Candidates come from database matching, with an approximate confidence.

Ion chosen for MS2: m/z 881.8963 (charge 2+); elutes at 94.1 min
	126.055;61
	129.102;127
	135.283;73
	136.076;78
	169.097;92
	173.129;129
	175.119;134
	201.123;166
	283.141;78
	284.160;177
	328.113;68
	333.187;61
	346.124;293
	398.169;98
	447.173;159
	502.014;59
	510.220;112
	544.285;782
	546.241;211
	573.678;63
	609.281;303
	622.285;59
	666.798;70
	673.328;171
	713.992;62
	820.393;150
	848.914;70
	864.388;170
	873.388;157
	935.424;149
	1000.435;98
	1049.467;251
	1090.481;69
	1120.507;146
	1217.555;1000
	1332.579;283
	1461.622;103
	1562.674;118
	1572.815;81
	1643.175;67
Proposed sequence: VTTEDPANDFQ[+0.9840]PNTGR
Confidence: 0.99
Runners-up: none found
PTMs: deamidation on Q11
Chemical formula: C73H111N21O30
Explained intensity: 82%
Bonds covered: 12 of 15
Source protein: Pyruvate carboxylase (Pcb, Q0E9E2)
Organism: Drosophila melanogaster
Observed mass: 1761.778 Da
Ion assignments: 169.097 is int(PA), 173.129 is a2, 175.119 is y1, 201.123 is b2, 283.141 is int(PAN), 284.160 is b3-H2O, 328.113 is int(TED-H2O), 333.187 is y3, 346.124 is int(TED), 398.169 is int(DPAN), 447.173 is int(TTED), 544.285 is y5, 546.241 is b5, 609.281 is y11^2+, 666.798 is y12^2+, 673.328 is y6, 820.393 is y7, 873.388 is precursor-NH3^2+, 935.424 is y8, 1049.467 is y9, 1090.481 is b10, 1120.507 is y10, 1217.555 is y11, 1332.579 is y12, 1461.622 is y13, 1562.674 is y14

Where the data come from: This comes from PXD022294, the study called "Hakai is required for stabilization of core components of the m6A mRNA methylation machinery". Sample species: Drosophila melanogaster. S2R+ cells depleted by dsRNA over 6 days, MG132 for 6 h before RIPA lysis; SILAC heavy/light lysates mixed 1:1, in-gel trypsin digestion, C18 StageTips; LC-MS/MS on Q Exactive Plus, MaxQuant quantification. Recorded for this sample: strain: S2R+; material: cells; genotype: control knockdown (lacZ dsRNA). Cleavage enzyme: trypsin. Instrument: Q Exactive Plus (fragmentation by HCD).